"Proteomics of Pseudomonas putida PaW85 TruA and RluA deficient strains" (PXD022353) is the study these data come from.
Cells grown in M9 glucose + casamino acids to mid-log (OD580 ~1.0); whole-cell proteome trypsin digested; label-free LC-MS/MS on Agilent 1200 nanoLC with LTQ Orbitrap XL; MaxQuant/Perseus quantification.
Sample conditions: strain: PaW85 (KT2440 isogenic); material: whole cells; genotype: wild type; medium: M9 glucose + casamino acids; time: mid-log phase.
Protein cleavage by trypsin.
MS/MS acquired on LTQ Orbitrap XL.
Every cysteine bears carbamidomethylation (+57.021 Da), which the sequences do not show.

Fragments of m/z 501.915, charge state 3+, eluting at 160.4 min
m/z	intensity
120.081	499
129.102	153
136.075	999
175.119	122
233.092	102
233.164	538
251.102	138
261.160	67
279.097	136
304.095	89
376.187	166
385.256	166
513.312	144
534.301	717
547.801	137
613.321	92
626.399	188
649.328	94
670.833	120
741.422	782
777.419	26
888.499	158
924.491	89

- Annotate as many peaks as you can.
  175.12 y1 +R | 534.30 y4 +PYV | 649.33 y5 +D | 777.42 y6 +K | 924.49 y7 +F | 547.80 y9 2+ +GL | 613.32 y10 2+ +M | 670.83 y11 2+ +D | 279.10 b2 +YD | 251.10 a2 | 233.16 int LF-CO | 261.16 int LF | 304.10 int DMG | 120.08 immonium F | 136.08 immonium Y

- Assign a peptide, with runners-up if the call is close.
  YDMGLFKDPYVR (prob. 99%)

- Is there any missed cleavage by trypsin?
  1, on the C-terminal side of K7.